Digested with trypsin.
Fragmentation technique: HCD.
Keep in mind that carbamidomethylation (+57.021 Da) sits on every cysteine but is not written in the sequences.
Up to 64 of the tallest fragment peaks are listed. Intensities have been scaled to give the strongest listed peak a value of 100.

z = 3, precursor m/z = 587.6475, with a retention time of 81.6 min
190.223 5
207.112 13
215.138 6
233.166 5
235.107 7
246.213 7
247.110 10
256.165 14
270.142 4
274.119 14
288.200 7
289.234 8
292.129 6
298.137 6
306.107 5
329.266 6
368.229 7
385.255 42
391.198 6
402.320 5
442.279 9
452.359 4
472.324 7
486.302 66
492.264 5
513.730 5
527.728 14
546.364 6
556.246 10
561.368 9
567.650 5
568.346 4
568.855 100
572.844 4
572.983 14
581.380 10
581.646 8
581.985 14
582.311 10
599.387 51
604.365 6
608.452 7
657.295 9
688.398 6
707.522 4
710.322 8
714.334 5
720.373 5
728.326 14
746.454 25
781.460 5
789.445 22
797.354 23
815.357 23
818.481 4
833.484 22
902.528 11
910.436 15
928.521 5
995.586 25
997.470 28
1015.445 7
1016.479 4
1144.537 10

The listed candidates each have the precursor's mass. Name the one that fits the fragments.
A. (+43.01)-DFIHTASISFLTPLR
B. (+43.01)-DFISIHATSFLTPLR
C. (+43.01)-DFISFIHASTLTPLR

A.

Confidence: 0.99
Annotation: 288.200 [y2] | 385.255 [y3] | 486.302 [y4] | 599.387 [y5] | 746.454 [y6] | 833.484 [y7] | 306.107 [b2] | 556.246 [b4] | 657.295 [b5] | 728.326 [b6] | 815.357 [b7] | 368.229 [y3-NH3] | 581.380 [y5-H2O] | 710.322 [b6-H2O] | 797.354 [b7-H2O] | 910.436 [b8-H2O] | 997.470 [b9-H2O] | 1144.537 [b10-H2O] | 391.198 [a3] | 581.646 [p-H2O^3] | 207.112 [internal-SF-CO] | 215.138 [internal-LT] | 235.107 [internal-SF] | 581.985 [p-H2O^3+i]